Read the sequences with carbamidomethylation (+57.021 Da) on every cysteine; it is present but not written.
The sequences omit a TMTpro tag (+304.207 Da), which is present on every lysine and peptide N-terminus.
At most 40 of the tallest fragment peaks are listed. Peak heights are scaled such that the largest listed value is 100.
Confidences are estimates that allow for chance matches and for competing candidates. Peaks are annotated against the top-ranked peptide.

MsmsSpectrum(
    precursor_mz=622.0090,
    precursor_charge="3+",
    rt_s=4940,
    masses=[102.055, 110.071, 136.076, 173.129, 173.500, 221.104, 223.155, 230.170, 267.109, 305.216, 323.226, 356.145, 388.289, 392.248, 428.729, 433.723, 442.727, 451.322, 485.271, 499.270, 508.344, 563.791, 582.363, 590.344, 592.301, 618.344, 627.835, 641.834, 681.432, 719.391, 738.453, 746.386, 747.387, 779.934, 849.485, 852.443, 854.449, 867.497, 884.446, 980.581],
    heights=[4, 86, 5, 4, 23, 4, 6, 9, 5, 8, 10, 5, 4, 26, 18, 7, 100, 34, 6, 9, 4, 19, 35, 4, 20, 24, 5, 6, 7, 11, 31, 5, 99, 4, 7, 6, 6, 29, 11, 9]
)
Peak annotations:
ion	m/z
y1 +K	451.322
y2 +M	582.363
y3 +V	681.432
y4 +G	738.453
y5 +E	867.497
y6 +L	980.581
b1 +S	392.248
b3 +PE	618.344
b4 +E	747.387
b5 +H	884.446
b5++	442.727
b6++ +L	499.270
b7++ +E	563.791
b8++ +G	592.301
b9++ +V	641.834
y5-H2O	849.485
b5-H2O++	433.723
a3	590.344
a4	719.391
internal EH	267.109
internal PEE	356.145
immonium E	102.055
immonium H	110.071
whole tag	305.216
Best candidate: SPEEHLEGVMK (firm)
PTMs: only the fixed ones | Formula: C69[13C]14H136N16[15N]4O25S | Calculated mass: 1863.0057 Da | Error: -0.3 ppm | Intensity explained: 83% | Backbone bonds with an ion: 9 of 10 | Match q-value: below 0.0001 | Protein's organism: Mus musculus | Observed mass: 1863.005 Da

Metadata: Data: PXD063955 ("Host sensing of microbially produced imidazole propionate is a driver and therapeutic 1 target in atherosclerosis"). The sample comes from Mus musculus. Proteins were cut into peptides with trypsin. The fragmentation method was HCD, and the measurements were made on Orbitrap Fusion.